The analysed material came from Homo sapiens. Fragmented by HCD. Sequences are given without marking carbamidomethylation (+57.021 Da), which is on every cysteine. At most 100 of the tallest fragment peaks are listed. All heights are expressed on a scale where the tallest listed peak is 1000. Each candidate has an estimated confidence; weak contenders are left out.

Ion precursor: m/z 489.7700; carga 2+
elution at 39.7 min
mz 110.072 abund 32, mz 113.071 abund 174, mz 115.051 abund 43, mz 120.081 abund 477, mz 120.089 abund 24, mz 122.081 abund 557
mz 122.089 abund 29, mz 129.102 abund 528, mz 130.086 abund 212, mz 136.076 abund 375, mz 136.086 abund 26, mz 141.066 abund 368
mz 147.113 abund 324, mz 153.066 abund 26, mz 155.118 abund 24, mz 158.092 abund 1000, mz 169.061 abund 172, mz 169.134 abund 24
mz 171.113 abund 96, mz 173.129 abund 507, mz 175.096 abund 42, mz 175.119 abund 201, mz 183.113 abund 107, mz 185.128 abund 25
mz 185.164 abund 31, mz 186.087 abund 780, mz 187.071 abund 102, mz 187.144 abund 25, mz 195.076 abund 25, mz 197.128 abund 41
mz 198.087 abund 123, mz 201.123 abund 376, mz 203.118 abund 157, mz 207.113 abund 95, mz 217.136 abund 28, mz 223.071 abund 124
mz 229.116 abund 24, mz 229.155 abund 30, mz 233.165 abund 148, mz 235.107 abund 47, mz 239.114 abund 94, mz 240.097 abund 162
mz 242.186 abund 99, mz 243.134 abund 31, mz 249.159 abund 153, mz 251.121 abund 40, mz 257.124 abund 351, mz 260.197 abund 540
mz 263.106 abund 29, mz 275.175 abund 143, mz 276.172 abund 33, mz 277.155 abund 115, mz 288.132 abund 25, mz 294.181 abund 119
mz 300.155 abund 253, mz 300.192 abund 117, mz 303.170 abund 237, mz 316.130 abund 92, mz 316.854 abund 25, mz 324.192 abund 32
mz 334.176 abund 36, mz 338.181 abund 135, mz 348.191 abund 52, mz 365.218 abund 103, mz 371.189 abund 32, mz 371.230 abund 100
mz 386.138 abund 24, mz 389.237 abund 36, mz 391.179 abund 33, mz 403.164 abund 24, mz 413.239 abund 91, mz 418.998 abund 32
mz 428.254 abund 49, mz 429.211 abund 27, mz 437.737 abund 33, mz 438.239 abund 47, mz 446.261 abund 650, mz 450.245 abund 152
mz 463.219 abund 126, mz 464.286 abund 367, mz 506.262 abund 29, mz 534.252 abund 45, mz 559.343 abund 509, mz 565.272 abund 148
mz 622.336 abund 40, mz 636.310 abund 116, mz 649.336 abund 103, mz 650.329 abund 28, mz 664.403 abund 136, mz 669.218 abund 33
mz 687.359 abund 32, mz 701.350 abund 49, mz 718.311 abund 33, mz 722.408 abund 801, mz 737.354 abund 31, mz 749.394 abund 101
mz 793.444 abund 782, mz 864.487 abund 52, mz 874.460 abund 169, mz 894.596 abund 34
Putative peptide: NAAYLGELK
Reliability: fairly high
Modifications: none
Elemental formula: C44H71N11O14
Calculated mass: 977.5182 Da
Share of listed intensity explained: 56%
Species: Homo sapiens
Precursor neutral mass: 977.525 Da
Order not fixed by the main ion series: none
Fragment ions: y1-H2O at 129.102; y1-NH3 at 130.086; imm(Y) at 136.076; y1 at 147.113; a2 at 158.092; b2-NH3 at 169.061; internal LG at 171.113; b2 at 186.087; internal GE at 187.071; internal AY-CO at 207.113; internal AY at 235.107; b3-H2O at 239.114; b3-NH3 at 240.097; y2-H2O at 242.186; internal EL at 243.134; internal YL-CO at 249.159; b3 at 257.124; y2 at 260.197; internal YL at 277.155; internal LGE at 300.155; internal YLG at 334.176; internal AYL at 348.191; y3-H2O at 371.230; y3 at 389.237; b4-NH3 at 403.164; internal LGEL at 413.239; y4-H2O at 428.254; y4 at 446.261; internal YLGE at 463.219; y5 at 559.343; y6 at 722.408; y7 at 793.444; y8 at 864.487